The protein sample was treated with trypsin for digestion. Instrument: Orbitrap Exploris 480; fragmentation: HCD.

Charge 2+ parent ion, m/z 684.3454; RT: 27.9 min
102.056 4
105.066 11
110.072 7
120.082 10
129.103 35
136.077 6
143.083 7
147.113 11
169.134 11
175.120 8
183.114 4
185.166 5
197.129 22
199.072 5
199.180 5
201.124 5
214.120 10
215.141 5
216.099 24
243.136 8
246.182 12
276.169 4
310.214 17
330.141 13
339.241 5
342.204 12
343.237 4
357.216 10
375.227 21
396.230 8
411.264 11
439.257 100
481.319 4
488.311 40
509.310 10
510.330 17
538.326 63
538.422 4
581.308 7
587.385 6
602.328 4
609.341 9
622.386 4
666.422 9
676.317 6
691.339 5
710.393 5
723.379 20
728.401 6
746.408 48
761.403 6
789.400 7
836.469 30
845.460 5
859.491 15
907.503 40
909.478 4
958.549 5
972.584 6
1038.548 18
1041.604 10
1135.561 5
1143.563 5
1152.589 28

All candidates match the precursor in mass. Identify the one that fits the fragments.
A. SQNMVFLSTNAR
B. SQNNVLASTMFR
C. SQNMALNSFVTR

It is C, SQNMALNSFVTR.

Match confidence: secure
Peak annotations:
  907.50 y8
  836.47 y7
  1152.59 y10
  216.10 b2
  723.38 y6
  1038.55 y9
  330.14 b3
  120.08 imm(F)
  609.34 y5
  175.12 y1
  199.07 b2-NH3
  1135.56 y10-NH3
  276.17 y2